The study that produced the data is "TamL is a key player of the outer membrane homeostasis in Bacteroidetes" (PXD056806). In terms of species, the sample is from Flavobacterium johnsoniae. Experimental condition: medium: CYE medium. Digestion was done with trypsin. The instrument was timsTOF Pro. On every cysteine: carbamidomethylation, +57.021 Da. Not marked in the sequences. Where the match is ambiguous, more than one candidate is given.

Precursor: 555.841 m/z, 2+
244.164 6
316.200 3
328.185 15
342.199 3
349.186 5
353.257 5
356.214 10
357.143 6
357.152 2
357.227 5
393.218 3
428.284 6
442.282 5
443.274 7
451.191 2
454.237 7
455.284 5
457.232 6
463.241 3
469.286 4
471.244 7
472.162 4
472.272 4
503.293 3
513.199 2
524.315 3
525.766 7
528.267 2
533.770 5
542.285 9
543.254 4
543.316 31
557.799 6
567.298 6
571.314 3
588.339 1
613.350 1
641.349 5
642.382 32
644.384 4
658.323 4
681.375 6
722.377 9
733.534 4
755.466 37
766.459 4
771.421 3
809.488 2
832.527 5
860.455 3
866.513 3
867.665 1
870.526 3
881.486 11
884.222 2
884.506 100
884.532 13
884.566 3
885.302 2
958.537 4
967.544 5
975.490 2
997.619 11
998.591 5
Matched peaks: 244.164 = y2 | 328.185 = internal-LVD | 342.199 = internal-ELV | 356.214 = b3 | 428.284 = y4 | 455.284 = internal-IELV | 457.232 = internal-ELVD | 543.316 = y5 | 642.382 = y6 | 755.466 = y7 | 884.506 = y8
Peptide matches: {"IIELVDIAPK": "99%"}
Modified residues: none | Elemental formula: C52H91N11O15 | Monoisotopic mass: 1109.6696 Da | Backbone bonds with an ion: 6 of 9 | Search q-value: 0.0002 | Order taken from the database: I7-A8, P9-K10